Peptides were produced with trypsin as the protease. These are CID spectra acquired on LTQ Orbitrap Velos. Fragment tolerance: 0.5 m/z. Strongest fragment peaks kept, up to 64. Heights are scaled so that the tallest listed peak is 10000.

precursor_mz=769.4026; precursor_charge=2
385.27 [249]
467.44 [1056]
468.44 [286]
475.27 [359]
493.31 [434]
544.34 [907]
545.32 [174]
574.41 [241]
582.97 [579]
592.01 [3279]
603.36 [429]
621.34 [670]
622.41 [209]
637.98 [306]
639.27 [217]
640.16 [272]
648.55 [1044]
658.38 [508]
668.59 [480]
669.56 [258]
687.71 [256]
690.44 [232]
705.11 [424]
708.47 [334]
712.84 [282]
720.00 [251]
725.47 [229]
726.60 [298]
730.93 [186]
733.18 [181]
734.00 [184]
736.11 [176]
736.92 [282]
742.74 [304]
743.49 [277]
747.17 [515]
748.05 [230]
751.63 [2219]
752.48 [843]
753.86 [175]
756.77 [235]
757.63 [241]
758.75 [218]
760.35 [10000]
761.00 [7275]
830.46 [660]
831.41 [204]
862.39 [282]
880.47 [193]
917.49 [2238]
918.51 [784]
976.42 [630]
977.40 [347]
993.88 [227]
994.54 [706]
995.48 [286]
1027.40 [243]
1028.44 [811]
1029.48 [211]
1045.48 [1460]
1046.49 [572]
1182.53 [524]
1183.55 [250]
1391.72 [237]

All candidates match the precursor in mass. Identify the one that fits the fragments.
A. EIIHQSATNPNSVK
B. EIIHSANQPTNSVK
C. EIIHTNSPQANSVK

A, EIIHQSATNPNSVK. In terms of matched b and y ions, the counts are 16 for A, 8 for B and 11 for C.

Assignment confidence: high, 99%
Explained peaks:
475.27: b4-H2O
493.31: b4
544.34: y5
545.32: y5 isotope
592.01: y11 2+
603.36: b5-H2O
621.34: b5
622.41: b5 isotope
648.55: y12 2+
658.38: y6
690.44: b6-H2O
708.47: b6
760.35: precursor-H2O 2+
830.46: y8
831.41: y8 isotope
862.39: b8-H2O
880.47: b8
917.49: y9
918.51: y9 isotope
976.42: b9-H2O
994.54: b9
995.48: b9 isotope
1028.44: y10-NH3
1029.48: y10-NH3 isotope
1045.48: y10
1046.49: y10 isotope
1182.53: y11
1183.55: y11 isotope